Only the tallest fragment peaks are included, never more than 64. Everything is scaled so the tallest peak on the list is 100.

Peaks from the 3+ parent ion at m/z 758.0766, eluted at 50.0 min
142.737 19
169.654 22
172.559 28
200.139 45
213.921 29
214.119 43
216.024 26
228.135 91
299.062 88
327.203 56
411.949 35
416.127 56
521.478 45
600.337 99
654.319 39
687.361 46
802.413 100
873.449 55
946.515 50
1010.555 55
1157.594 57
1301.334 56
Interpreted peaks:
* 600.337 = y6
* 802.413 = y8 +AM
* 873.449 = y9 +A
* 1157.594 = y13
* 228.135 = b2 +NL
* 327.203 = b3 +V
* 200.139 = a2
* 214.119 = int(GGV)
Candidate: NLVMQTLTTIGGVAAAMGPAVEK
Certainty: strong
Modified residues: none; Elemental formula: C98H170N26O31S2; Monoisotopic mass: 2271.1967 Da; Intensity explained: 48%; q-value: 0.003; Observed mass: 2271.208 Da; Order not shown by the fragments: N1-L2, M4-I10, G11-A14, A16-M17, G18-K23

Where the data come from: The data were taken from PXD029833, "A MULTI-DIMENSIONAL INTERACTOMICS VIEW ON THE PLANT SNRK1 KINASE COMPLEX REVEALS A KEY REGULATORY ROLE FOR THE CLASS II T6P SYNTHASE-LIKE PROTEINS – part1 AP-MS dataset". Sample source (organism): Arabidopsis thaliana. Digestion was done with trypsin.